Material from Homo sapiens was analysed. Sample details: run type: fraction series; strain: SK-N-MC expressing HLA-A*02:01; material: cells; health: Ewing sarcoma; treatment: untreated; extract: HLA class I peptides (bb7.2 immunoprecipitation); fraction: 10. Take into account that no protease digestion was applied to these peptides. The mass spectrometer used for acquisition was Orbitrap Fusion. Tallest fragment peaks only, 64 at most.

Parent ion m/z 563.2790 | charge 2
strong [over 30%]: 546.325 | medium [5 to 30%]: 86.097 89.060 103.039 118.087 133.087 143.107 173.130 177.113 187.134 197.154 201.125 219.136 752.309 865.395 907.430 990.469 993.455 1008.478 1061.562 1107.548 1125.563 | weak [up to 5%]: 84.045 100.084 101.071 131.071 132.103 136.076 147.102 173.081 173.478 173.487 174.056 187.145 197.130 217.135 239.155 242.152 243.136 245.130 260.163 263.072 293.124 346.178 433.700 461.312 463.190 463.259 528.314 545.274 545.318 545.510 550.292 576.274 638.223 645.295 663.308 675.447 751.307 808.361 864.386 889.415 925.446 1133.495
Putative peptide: SILDM(ox)SPFTV [99%]
Mods: oxidation on M5
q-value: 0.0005
Protein's organism: Homo sapiens
Precursor neutral mass: 1124.543 Da
Residues the ladder does not order: S1-I2, L3-M5, P7-F8
Marked peaks:
118.087 y1
219.136 y2
463.259 y4
550.292 y5
925.446 y8
201.125 b2
576.274 b5
663.308 b6
907.430 b8
1008.478 b9
645.295 b6-H2O
889.415 b8-H2O
990.469 b9-H2O
173.130 a2
1125.563 precursor
346.178 int(PFT)
463.190 int(LDM(ox)S)
86.097 immonium L/I